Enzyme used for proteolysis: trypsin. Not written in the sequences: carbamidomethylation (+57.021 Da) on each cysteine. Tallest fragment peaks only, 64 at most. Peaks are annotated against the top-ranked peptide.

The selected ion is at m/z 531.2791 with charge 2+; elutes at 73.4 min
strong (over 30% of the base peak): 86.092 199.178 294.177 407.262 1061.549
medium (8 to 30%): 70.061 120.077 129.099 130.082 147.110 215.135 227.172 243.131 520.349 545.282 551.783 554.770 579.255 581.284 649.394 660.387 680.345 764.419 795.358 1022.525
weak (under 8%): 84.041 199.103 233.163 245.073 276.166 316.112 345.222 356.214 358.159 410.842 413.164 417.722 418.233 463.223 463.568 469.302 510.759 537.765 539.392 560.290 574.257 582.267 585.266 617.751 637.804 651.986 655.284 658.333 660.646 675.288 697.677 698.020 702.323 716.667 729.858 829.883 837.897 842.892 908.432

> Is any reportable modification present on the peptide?
Negative.

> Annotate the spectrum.
147.110 = y1+, 199.103 = a2+, 276.166 = y2-H2O+, 294.177 = y2+, 316.112 = internal EAD, 356.214 = internal EIL, 358.159 = internal DEI, 407.262 = y3+, 413.164 = b4+, 418.233 = y7++, 520.349 = y4+, 649.394 = y5+, 655.284 = b6+, 764.419 = y6+, 1061.549 = p+

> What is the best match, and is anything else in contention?
PEADEILFK
Probability correct: 0.99
Alternative assignments: none close

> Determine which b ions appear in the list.
b4 and b6.

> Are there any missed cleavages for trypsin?
The peptide contains none.